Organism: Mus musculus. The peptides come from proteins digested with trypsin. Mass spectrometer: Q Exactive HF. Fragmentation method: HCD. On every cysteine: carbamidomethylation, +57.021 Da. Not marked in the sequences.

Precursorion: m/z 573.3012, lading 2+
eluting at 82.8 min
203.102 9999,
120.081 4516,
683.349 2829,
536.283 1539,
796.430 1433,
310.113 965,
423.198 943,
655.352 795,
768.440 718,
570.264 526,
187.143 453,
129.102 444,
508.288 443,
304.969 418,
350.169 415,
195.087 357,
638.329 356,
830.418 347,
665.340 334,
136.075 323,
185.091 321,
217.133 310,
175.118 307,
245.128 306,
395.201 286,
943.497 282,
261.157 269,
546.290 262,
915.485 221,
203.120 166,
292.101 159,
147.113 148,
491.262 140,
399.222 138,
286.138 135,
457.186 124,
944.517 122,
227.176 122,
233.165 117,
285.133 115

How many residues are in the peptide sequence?
Residues: 10.

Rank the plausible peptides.
HGDLLFLFPS
Confidence: 0.99

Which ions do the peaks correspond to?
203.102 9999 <y_2>,
120.081 4516 <immonium F>,
683.349 2829 <b_6>,
536.283 1539 <b_5>,
796.430 1433 <b_7>,
310.113 965 <b_3>,
423.198 943 <b_4>,
655.352 795 <a_6>,
768.440 718 <a_7>,
570.264 526 <none>,
187.143 453 <none>,
129.102 444 <none>,
508.288 443 <a_5>,
304.969 418 <none>,
350.169 415 <y_3>,
195.087 357 <b_2>,
638.329 356 <none>,
830.418 347 <none>,
665.340 334 <b_6-H2O>,
136.075 323 <none>,
185.091 321 <y_2-H2O>,
217.133 310 <int. FP-CO>,
175.118 307 <none>,
245.128 306 <int. FP>,
395.201 286 <a_4>,
943.497 282 <b_8>,
261.157 269 <int. LF>,
546.290 262 <none>,
915.485 221 <none>,
203.120 166 <none>,
292.101 159 <b_3-H2O>,
147.113 148 <none>,
491.262 140 <none>,
399.222 138 <int. GDLL>,
286.138 135 <int. GDL>,
457.186 124 <none>,
944.517 122 <none>,
227.176 122 <int. LL>,
233.165 117 <int. LF-CO>,
285.133 115 <none>

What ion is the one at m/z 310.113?
What appears at m/z 310.113 is b_3, namely the first 3 residues (HGD), charge 1+.

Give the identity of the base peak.
m/z 203.102 is y_2: the last 2 residues (PS), charge 1+.

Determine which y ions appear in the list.
y2 and y3.